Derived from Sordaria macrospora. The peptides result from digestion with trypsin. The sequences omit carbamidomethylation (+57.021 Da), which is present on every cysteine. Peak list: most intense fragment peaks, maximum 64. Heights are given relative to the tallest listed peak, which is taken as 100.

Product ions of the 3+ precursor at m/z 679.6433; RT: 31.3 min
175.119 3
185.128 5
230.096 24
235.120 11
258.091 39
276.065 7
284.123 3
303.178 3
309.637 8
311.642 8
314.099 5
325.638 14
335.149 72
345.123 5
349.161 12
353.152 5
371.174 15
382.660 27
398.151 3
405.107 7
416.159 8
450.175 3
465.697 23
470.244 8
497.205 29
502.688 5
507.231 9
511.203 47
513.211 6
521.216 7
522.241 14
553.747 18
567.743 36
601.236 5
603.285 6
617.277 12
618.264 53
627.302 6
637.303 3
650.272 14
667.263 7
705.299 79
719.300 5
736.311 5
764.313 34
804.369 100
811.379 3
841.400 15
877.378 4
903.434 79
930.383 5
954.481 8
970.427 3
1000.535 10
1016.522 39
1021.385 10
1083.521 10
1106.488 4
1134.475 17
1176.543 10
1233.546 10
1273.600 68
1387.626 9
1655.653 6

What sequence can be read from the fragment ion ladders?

For precursor m/z 679.6433 and charge 3+: neutral mass 2035.908 Da.

In the y series, reading runs from the C-terminus and begins at water plus a proton (19.018):
y1 175.119: +156.101 = R
y2 335.149: +160.030 = C(+57.02)
y3 450.175: +115.026 = D
y4 521.216: +71.041 = A
y5 618.264: +97.048 = P
y6 705.299: +87.035 = S
y7 804.369: +99.070 = V
y8 903.434: +99.065 = V
y9 1016.522: +113.088 = L/I
y10 1176.543: +160.021 = C(+57.02)
y11 1273.600: +97.057 = P
y12 1387.626: +114.026 = N
From: last y ion; to: whole peptide (MH+); difference: 649.29 = a stretch that the mass alone does not identify

b series, N-terminal residue first, counted from a proton (1.007):
b2 258.091: +257.084 = a gap consistent with C(+57.02) + P, or E + Q
b3 345.123: +87.032 = S
b4 416.159: +71.036 = A
b5 513.211: +97.052 = P
b6 650.272: +137.061 = H
b7 764.313: +114.041 = N
b9 1021.385: +257.072 = a gap consistent with C(+57.02) + P
b10 1134.475: +113.090 = L/I
b11 1233.546: +99.071 = V

That gives [257.084]SAPHNPCLVVSPADCR; these steps do not settle the rest. L is written for L/I.

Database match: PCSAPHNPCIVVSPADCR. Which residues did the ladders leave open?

257.084: PC[+57.0215], 257.083 by calculation
The peptide's calculated mass is 2035.903 Da.

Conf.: 0.99
Ions assigned: 175.119: y1, 335.149: y2, 450.175: y3, 521.216: y4, 618.264: y5, 309.637: y5(2+), 705.299: y6, 353.152: y6(2+), 804.369: y7, 903.434: y8, 1016.522: y9, 1176.543: y10, 1273.600: y11, 637.303: y11(2+), 1387.626: y12, 811.379: y14(2+), 970.427: y17(2+), 258.091: b2, 345.123: b3, 416.159: b4, 513.211: b5, 650.272: b6, 325.638: b6(2+), 764.313: b7, 382.660: b7(2+), 1021.385: b9, 511.203: b9(2+), 1134.475: b10, 567.743: b10(2+), 1233.546: b11, 617.277: b11(2+), 601.236: y5-NH3, 398.151: b4-H2O, 502.688: b9-NH3(2+), 230.096: a2, 1106.488: a10, 235.120: int. PH, 276.065: int. DC, 284.123: int. PAD, 349.161: int. PHN, 371.174: int. PCI, 470.244: int. PCIV